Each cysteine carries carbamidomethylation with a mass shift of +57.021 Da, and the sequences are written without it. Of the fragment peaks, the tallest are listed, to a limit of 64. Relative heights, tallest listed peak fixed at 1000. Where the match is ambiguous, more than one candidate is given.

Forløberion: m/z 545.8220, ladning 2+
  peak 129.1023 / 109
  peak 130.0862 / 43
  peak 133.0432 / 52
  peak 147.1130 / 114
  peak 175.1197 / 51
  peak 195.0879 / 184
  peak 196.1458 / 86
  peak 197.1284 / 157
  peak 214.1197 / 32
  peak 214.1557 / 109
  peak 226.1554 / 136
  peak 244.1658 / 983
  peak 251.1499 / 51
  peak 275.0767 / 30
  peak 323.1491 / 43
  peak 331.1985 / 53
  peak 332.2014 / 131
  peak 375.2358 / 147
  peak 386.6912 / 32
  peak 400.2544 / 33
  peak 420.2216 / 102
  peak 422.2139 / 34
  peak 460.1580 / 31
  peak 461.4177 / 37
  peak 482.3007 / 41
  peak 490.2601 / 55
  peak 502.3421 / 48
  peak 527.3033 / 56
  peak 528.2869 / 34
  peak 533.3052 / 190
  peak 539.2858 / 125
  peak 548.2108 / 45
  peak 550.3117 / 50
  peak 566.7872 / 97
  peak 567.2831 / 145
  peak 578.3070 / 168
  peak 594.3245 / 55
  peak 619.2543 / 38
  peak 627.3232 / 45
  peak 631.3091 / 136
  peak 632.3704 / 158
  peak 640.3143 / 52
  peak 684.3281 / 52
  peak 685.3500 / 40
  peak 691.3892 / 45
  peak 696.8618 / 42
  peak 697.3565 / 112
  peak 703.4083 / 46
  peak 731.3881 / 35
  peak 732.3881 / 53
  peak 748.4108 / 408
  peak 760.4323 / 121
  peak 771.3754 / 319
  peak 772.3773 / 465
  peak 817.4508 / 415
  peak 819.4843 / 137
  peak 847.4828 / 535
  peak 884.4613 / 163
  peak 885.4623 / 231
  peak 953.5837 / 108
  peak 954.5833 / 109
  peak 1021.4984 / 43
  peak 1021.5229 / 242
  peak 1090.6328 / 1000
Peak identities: {"y(1) +K": 147.1130, "y(2) +P": 244.1658, "y(4) +GV": 400.2544, "y(11)": 953.5837, "b(2) +HG": 195.0879, "b(4) +GA": 323.1491, "b(5) +V": 422.2139, "b(7) +GV": 578.3070, "b(8) +I": 691.3892, "b(9) +G": 748.4108, "b(10) +V": 847.4828, "y(1)-H2O": 129.1023, "y(1)-NH3": 130.0862, "y(2)-H2O": 226.1554, "a(7)": 550.3117, "a(10)": 819.4843, "parent": 1090.6328, "y(11)+i": 954.5833}
Proposed peptide: HGGAVGVIGVPK - 0.99
Mods: none; Precursor mass error: -0.0 ppm; Share of listed intensity explained: 47%; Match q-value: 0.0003; From protein: HEAT repeat-containing protein 5B (LOC113499540, A0A7E5W5E2); Species: Trichoplusia ni; Observed mass: 1089.629 Da

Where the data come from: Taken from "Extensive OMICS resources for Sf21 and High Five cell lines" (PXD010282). Species in the dataset: Spodoptera frugiperda and Trichoplusia ni. Sample conditions: strain: High Five; material: cells; extract: tryptic peptides, high pH reversed-phase prefractionated; method: MaxQuant Andromeda peak list, HCD FTMS. Proteins were digested with trypsin. Where isotope peaks gave a fragment's charge, it was converted to its singly charged m/z.